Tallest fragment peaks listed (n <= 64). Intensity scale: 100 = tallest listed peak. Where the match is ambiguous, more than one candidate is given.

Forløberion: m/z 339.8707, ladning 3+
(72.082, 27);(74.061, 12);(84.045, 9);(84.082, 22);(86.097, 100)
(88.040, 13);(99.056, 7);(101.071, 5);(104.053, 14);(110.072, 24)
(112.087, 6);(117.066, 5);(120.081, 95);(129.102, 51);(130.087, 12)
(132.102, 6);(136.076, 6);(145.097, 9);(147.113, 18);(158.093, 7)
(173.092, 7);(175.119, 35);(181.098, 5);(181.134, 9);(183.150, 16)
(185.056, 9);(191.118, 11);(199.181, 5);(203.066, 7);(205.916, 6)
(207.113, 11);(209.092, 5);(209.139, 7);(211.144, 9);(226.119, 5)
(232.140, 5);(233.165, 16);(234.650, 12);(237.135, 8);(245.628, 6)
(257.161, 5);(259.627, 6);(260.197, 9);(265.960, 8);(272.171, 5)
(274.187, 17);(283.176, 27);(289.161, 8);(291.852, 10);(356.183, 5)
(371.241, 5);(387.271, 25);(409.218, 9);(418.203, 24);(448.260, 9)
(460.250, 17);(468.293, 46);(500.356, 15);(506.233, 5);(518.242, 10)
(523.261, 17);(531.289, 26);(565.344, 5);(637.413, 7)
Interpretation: GSHVHLIVR
How sure: 0.99
Precursor error: +2.3 ppm
Cleavages seen: 6 of 8
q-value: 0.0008
Measured neutral mass: 1016.590 Da
Order not shown by the fragments: G1-S2, H3-V4
Annotation: imm. L/I at 86.097 | y(1) at 175.119 | imm. V at 72.082 | y(3) at 387.271 | imm. H at 110.072 | y(2) at 274.187 | y(4) at 500.356 | b(5) at 518.242 | y(7)^3 at 291.852 | y(5) at 637.413 | y(1)-17 at 158.093 | imm. R-17 at 112.087 | b(5)^2 at 259.627 | a(2) at 117.066 | y(2)-17 at 257.161

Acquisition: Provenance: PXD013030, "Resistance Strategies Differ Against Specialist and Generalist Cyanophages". Conditions of this sample: organism: Synechococcus; treatment: cyanophage infection. Proteolysis: trypsin. Fragmentation by HCD; spectra measured on Q Exactive.